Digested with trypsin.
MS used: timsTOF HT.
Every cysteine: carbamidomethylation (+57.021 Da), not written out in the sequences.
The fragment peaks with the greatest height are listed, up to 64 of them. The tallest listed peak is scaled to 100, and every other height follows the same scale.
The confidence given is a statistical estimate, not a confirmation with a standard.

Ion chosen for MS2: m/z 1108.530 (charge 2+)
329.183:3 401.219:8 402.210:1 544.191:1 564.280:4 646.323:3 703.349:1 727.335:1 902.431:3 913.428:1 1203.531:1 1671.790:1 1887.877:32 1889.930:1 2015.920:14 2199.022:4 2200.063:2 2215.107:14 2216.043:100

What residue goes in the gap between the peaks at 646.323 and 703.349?
A residue mass of 57.021, that of glycine (G), matches the observed gap of 57.026.

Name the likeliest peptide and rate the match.
TVQPGYGAQLSNSWYYPER - 0.99

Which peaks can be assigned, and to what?
| m/z | ion |
|---|---|
| 401.219 | y3 |
| 564.280 | y4 |
| 727.335 | y5 |
| 913.428 | y6 |
| 1887.877 | y16 |
| 2015.920 | y17 |
| 329.183 | b3 |
| 646.323 | b6 |
| 703.349 | b7 |
| 902.431 | b9 |
| 2216.043 | p |

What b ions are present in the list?
b3, b6, b7 and b9.